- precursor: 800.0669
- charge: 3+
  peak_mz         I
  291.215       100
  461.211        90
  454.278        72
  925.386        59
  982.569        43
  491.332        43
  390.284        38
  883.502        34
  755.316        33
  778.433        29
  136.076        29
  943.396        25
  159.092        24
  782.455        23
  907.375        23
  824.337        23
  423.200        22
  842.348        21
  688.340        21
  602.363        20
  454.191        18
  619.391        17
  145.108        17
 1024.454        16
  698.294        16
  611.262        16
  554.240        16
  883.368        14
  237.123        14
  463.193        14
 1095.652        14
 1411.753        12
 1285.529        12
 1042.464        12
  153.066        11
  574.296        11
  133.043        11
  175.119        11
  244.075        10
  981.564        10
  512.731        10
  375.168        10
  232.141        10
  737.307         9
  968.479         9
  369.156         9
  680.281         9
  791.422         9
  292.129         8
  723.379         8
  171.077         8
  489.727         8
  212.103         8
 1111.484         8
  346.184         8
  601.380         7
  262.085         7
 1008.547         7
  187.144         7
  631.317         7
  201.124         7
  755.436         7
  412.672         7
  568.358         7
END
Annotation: 291.22 y_1, 390.28 y_2, 491.33 y_3, 619.39 y_4, 782.46 y_5, 883.50 y_6, 982.57 y_7, 1095.65 y_8, 423.20 b_2, 554.24 b_3, 611.26 b_4, 698.29 b_5, 755.32 b_6, 842.35 b_7, 943.40 b_8, 1042.46 b_9, 601.38 y_4-H2O, 602.36 y_4-NH3, 680.28 b_5-H2O, 737.31 b_6-H2O, 824.34 b_7-H2O, 925.39 b_8-H2O, 1024.45 b_9-H2O, 1285.53 b_11-H2O, 201.12 int(TV), 244.08 int(C(cam)T-H2O), 262.09 int(C(cam)T), 292.13 int(YQ), 375.17 int(C(cam)TI), 133.04 immonium C(cam), 136.08 immonium Y, 145.11 intact tag
Putative IDs: {"(itraq4)-YDMGSGSTVC(cam)TIVTYQTVK(itraq4)": 0.99}
Modifications: an iTRAQ 4-plex tag on the N-terminus, carbamidomethylation on C10 and an iTRAQ 4-plex tag on K19 | Intensity explained: 59% | Bonds covered: 16 of 18 | Neutral mass: 2397.179 Da | Termini: one end was not made by the enzyme | Residues the ladder does not order: Y1-D2, C10-T11

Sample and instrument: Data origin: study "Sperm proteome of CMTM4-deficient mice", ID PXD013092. Source species: Mus musculus. Proteolytic enzyme: trypsin. The data come from Q Exactive.